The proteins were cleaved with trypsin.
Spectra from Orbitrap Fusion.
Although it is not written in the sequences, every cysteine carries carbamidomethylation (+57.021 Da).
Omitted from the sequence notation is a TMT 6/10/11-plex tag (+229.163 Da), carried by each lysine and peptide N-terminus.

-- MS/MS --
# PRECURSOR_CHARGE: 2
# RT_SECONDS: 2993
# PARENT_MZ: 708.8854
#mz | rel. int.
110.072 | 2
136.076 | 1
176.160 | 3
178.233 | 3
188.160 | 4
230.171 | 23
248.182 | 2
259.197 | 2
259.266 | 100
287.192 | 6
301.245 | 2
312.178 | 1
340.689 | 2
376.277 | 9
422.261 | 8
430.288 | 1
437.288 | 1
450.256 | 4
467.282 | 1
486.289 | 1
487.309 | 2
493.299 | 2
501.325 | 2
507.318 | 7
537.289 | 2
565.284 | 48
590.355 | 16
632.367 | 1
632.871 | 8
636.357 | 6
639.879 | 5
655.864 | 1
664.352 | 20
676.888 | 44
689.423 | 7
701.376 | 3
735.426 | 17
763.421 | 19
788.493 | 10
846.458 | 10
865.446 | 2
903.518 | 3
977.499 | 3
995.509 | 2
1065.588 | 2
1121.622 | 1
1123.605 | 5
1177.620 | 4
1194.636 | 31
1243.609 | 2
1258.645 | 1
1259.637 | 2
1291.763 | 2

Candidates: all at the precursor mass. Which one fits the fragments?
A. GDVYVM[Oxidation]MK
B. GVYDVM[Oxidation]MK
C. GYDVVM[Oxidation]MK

Select C (GYDVVM[Oxidation]MK). Matching the b and y ions to the spectrum gives 5 for A, 5 for B and 7 for C.

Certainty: 98%
Marked peaks:
b3 565.284
precursor-CH4SO^2+ 676.888
tag ion 230.171
b4 664.352
b5 763.421
a5 735.426
y3-CH4SO 590.355
b6-CH4SO 846.458
y5-CH4SO 788.493
y1 376.277
a2 422.261
y4-CH4SO 689.423
y2 507.318
a4 636.357
b1 287.192
b2 450.256
b7-CH4SO 977.499
y6-CH4SO 903.518
a1 259.197
a3 537.289
immonium Y 136.076